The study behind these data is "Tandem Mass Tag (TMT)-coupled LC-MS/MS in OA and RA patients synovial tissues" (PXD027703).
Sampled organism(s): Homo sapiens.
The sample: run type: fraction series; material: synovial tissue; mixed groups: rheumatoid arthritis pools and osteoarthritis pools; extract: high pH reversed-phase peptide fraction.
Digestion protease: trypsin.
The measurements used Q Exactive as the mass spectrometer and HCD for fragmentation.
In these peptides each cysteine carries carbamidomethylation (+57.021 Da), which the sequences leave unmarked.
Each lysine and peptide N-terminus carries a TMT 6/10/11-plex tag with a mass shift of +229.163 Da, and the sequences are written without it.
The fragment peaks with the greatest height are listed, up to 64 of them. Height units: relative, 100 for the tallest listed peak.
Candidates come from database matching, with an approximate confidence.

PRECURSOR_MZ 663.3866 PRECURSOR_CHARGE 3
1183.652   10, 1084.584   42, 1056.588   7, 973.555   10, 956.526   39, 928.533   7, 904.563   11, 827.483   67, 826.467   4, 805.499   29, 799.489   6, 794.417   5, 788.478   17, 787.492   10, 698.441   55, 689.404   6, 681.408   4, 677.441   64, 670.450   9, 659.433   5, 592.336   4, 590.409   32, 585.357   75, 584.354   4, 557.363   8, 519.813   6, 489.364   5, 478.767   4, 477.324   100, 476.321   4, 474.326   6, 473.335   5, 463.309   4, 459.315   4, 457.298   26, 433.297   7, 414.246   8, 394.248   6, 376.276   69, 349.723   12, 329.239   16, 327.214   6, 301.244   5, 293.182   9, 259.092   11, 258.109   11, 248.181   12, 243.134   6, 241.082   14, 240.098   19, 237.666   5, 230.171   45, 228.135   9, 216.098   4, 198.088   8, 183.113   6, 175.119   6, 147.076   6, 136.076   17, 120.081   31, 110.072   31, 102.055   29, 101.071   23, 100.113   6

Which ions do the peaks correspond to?
ion	m/z
immonium Q	101.071
immonium E	102.055
internal QS-H2O	198.088
internal QS	216.098
internal QV	228.135
intact tag	230.171
internal EQ-H2O	240.098
internal EE-H2O	241.082
internal LE	243.134
internal EQ	258.109
internal EE	259.092
a1	301.244
b1	329.239
y1	376.276
y5-H2O²⁺	394.248
b2	457.298
y2-H2O	459.315
y2	477.324
a3	557.363
b3	585.357
y3	590.409
y4-H2O	659.433
a4	670.450
y4	677.441
b4-NH3	681.408
b4	698.441
y5-H2O	787.492
y5-NH3	788.478
a5	799.489
y5	805.499
b5	827.483
y6	904.563
a6	928.533
b6	956.526
a7	1056.588
b7	1084.584
b8	1183.652

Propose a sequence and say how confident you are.
VQQLEEQVQSLTK (very high, 99%)

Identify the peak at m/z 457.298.
mz=457.298; ion=b2; description=the first 2 residues (VQ), charge 1+

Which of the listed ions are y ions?
y1, y2, y3, y4, y5 and y6.

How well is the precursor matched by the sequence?
The expected m/z is 663.3858, making the error +1.2 ppm.